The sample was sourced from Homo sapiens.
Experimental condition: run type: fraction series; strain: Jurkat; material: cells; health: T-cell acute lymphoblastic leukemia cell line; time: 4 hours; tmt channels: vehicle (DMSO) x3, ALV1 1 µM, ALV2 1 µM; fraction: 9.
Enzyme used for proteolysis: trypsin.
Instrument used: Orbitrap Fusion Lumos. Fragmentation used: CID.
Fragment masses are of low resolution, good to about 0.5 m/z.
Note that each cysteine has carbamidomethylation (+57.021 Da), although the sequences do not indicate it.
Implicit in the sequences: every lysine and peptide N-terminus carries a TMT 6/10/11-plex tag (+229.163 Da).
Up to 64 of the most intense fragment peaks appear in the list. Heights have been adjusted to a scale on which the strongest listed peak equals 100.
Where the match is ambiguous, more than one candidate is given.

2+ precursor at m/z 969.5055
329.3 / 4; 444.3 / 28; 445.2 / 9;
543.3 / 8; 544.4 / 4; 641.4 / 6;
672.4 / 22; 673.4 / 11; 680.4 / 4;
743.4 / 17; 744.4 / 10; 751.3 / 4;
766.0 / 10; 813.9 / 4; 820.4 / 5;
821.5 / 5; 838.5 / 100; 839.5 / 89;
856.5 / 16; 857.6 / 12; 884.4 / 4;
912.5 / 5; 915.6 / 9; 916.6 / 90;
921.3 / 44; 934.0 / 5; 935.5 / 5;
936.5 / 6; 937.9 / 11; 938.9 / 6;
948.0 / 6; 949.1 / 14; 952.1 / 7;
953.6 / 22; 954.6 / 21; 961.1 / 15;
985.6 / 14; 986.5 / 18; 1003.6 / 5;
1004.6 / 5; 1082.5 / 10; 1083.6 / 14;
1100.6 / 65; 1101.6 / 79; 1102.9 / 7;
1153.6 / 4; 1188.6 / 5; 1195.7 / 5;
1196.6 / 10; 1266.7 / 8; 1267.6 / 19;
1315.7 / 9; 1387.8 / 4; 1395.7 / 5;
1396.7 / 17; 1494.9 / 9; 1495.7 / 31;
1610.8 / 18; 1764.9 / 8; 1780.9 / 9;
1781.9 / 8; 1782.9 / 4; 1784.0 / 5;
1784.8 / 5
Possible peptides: {"VDVEALEN(deam)SAGATYIR": "99%"}
Modifications: deamidation on N8
Formula: C81[13C]4H137N20[15N]O30
Monoisotopic mass: 1936.9945 Da
Intensity explained: 40%
Bond coverage: 11 of 15
Species: Homo sapiens
Neutral mass: 1936.996 Da
Residues whose order the peaks leave open: A12-R16
Interpreted peaks:
329.3 / 4 b1; 444.3 / 28 b2; 445.2 / 9 b2 13C;
543.3 / 8 b3; 544.4 / 4 ?; 641.4 / 6 ?;
672.4 / 22 b4; 673.4 / 11 b4 13C; 680.4 / 4 y6;
743.4 / 17 b5; 744.4 / 10 b5 13C; 751.3 / 4 y7;
766.0 / 10 ?; 813.9 / 4 ?; 820.4 / 5 y8-H2O;
821.5 / 5 y8-NH3; 838.5 / 100 y8; 839.5 / 89 ?;
856.5 / 16 b6; 857.6 / 12 ?; 884.4 / 4 ?;
912.5 / 5 ?; 915.6 / 9 ?; 916.6 / 90 ?;
921.3 / 44 ?; 934.0 / 5 ?; 935.5 / 5 y9-H2O;
936.5 / 6 y9-NH3; 937.9 / 11 ?; 938.9 / 6 ?;
948.0 / 6 ?; 949.1 / 14 ?; 952.1 / 7 ?;
953.6 / 22 y9; 954.6 / 21 ?; 961.1 / 15 ?;
985.6 / 14 b7; 986.5 / 18 ?; 1003.6 / 5 ?;
1004.6 / 5 ?; 1082.5 / 10 y10; 1083.6 / 14 b8-NH3;
1100.6 / 65 b8; 1101.6 / 79 ?; 1102.9 / 7 ?;
1153.6 / 4 ?; 1188.6 / 5 ?; 1195.7 / 5 y11;
1196.6 / 10 ?; 1266.7 / 8 y12; 1267.6 / 19 ?;
1315.7 / 9 b11; 1387.8 / 4 ?; 1395.7 / 5 y13;
1396.7 / 17 ?; 1494.9 / 9 y14; 1495.7 / 31 ?;
1610.8 / 18 ?; 1764.9 / 8 ?; 1780.9 / 9 ?;
1781.9 / 8 ?; 1782.9 / 4 ?; 1784.0 / 5 ?;
1784.8 / 5 ?